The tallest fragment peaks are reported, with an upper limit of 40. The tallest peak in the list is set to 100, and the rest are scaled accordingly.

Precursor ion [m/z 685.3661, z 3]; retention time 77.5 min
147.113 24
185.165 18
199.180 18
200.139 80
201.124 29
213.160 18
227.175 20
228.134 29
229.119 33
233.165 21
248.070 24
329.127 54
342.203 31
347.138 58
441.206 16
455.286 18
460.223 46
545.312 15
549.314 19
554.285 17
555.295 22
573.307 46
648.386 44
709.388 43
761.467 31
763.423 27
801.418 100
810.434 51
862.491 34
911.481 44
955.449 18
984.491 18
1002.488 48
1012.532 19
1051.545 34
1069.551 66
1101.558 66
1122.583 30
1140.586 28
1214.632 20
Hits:
  C[Carbamidomethyl]SVLLLDIAGTTTSNTFLK, probability 0.99
Chemical formula: C90H152N22O30S | Monoisotopic mass: 2053.0765 Da | Error: -0.0 ppm | Explained intensity: 65% | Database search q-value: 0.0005 | Protein: Enolase-phosphatase E1 (PSYICH_LOCUS10819, A0A9P0GIT0) | Measured neutral mass: 2053.076 Da | Stretches of unproven order: C1-S2, L6-D7, S14-L18
Identified fragments: y(1) at 147.113, VL-CO internal at 185.165, LL-CO internal at 199.180, LD-CO internal at 201.124, VL internal at 213.160, LL internal at 227.175, LD internal at 229.119, b(2) at 248.070, b(3)-H2O at 329.127, LLD internal at 342.203, b(3) at 347.138, LLLD internal at 455.286, b(4) at 460.223, a(5) at 545.312, b(5)-H2O at 555.295, b(5) at 573.307, y(6) at 709.388, b(7) at 801.418, y(7) at 810.434, y(8) at 911.481, y(9) at 1012.532, y(10)-H2O at 1051.545, y(10) at 1069.551, y(11)-H2O at 1122.583, y(11) at 1140.586

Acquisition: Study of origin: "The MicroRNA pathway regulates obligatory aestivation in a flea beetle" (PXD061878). Sample origin: Psylliodes chrysocephalus. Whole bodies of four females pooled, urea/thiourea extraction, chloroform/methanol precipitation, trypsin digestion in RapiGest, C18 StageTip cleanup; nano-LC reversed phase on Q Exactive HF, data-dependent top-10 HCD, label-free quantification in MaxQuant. Experimental condition: material: whole body, adult females (pool of 4). The protein sample was treated with trypsin for digestion. The spectra were recorded with HCD fragmentation.